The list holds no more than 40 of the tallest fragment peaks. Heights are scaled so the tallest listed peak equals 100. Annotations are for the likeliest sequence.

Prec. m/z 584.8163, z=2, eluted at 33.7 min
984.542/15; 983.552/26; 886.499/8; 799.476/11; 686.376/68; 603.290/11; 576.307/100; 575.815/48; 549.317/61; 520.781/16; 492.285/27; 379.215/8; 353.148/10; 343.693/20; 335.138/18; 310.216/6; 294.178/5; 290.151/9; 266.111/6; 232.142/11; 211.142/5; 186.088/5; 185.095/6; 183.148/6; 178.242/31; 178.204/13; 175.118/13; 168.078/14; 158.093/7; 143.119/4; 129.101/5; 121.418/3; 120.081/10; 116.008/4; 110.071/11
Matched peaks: 175.118: y1 | 232.142: y2 | 379.215: y3 | 492.285: y4 | 549.317: y5 | 686.376: y6 | 343.693: y6 2+ | 886.499: y8 | 983.552: y9 | 520.781: y10 2+ | 186.088: b2 | 168.078: b2-H2O | 266.111: b3-NH3 | 353.148: b4-NH3 | 603.290: b6-NH3 | 158.093: a2 | 575.815: precursor-H2O 2+ | 576.307: precursor-NH3 2+ | 110.071: H immonium | 120.081: F immonium
Candidate: QGPSLHGLFGR (prob. 99%)
Precursor error: +2.7 ppm
Intensity explained: 77%
Backbone bonds with an ion: 9 of 10
Order taken from the database: S4-L5

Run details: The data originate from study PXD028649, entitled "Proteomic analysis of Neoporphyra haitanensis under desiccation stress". The sample analysed here came from Pyropia haitanensis. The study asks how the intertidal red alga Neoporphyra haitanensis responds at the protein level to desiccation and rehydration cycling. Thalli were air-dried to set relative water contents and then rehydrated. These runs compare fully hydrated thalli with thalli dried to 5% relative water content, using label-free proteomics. Experimental condition: material: thalli; treatment: desiccation to 5% relative water content. For digestion, trypsin was used. The instrument in this experiment was Orbitrap Fusion Lumos; ions were fragmented by HCD.